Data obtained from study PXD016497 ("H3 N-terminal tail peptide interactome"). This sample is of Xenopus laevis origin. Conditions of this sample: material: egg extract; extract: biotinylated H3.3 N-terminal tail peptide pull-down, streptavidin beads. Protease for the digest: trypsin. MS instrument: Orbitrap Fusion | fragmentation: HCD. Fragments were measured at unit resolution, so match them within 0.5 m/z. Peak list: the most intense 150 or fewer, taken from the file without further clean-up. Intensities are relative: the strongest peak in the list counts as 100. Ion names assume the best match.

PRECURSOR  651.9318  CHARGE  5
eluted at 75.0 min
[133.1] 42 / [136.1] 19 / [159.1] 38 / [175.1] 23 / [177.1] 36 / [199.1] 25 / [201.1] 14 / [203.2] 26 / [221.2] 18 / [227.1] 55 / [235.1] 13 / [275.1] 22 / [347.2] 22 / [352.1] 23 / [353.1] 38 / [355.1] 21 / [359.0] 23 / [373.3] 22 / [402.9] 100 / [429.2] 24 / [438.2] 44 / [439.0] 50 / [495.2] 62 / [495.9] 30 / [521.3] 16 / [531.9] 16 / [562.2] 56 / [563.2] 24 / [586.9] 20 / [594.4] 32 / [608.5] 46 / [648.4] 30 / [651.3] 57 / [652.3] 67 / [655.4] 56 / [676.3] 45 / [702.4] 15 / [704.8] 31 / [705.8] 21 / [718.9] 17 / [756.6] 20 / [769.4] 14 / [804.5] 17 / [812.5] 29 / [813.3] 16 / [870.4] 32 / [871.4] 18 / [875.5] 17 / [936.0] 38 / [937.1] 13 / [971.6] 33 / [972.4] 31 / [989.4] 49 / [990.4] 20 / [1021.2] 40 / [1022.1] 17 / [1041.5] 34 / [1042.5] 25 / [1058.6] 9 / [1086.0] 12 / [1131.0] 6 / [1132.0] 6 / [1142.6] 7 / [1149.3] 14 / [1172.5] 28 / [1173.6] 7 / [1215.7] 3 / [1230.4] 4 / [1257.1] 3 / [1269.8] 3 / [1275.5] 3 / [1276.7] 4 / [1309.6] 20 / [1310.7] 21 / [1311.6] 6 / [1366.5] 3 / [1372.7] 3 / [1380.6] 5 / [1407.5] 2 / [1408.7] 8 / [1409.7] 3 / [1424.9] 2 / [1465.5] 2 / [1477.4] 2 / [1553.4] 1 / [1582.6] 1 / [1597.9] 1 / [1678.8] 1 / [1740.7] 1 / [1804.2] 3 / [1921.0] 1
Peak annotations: 175.1: y(1); 402.9: b(7)^2; 438.2: b(8)^2; 495.2: b(9)^2; 521.3: y(9)^2; 562.2: y(5); 563.2: y(5) isotope; 586.9: y(10)^2; 608.5: b(11)^2; 655.4: y(11)^2; 676.3: b(6); 704.8: y(12)^2; 756.6: y(20)^3; 812.5: y(7); 813.3: y(7) isotope; 870.4: y(15)^2; 875.5: b(8); 936.0: y(16)^2; 971.6: y(17)^2; 989.4: b(9); 990.4: b(9) isotope; 1021.2: y(18)^2; 1041.5: y(9); 1058.6: a(10); 1172.5: y(10); 1173.6: y(10) isotope; 1215.7: b(11); 1309.6: y(11); 1310.7: y(11) isotope; 1408.7: y(12); 1409.7: y(12) isotope; 1477.4: b(27)^2
What it could be: {"HIRGLVQANPEVAMDCIVHMTQHITSAQR": "near certain"}
Calculated mass: 3254.6223 Da | Error: +0.1 ppm | Backbone bonds with an ion: 16 of 28 | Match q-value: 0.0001 | Source protein: acetyl-CoA carboxylase (LOC108715603, A0A1L8HZX3) | Organism: Xenopus laevis | Measured neutral mass: 3254.623 Da | Residues the ladder does not order: H1-V6, P10-E11, D15-I17, T21-Q22, H23-I24, T25-A27